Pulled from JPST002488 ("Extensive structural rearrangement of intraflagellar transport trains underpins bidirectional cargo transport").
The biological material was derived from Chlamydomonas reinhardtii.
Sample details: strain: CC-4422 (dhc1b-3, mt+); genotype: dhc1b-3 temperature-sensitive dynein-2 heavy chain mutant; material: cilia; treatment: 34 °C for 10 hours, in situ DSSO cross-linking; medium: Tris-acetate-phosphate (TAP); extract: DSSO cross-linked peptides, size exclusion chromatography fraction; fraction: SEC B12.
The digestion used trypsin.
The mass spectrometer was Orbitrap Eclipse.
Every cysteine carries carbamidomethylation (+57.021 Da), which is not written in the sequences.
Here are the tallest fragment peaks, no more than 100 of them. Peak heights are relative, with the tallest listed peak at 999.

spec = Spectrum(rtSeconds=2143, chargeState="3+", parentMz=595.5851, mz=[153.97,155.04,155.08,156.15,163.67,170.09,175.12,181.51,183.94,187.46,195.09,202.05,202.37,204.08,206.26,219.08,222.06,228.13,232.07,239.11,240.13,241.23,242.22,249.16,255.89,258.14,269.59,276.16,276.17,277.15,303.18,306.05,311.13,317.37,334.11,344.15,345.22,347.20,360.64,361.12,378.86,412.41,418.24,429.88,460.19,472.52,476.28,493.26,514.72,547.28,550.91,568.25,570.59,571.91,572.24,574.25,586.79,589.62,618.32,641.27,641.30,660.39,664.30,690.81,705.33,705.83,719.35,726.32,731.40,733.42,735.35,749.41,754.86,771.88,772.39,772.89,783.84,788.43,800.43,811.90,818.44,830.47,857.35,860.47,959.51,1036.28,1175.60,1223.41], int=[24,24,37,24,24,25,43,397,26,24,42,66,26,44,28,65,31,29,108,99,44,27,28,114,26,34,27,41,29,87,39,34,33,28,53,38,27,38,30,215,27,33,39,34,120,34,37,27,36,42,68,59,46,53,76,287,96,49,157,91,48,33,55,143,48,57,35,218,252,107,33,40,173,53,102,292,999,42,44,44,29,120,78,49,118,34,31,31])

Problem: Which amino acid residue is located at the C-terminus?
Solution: K, that is, lysine.

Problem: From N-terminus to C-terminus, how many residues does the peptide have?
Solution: The peptide is 14 residues long.

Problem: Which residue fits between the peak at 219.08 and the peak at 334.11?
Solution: The gap comes to 115.03. The residue that fits is aspartate (D), residue mass 115.03.

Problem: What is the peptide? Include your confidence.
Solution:
- AM(+15.99)DAVRDCWMQEEK	high

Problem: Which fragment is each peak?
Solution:
m/z 155.08: b2-CH4SO
m/z 219.08: b2
m/z 258.14: y2-H2O
m/z 276.16: y2
m/z 334.11: b3
m/z 571.91: y13^3
m/z 572.24: y13^3 iso1
m/z 574.25: prec-CH4SO^3
m/z 641.27: y9^2
m/z 664.30: y5
m/z 690.81: y10^2
m/z 726.32: y11^2
m/z 783.84: y12^2
m/z 857.35: y13^2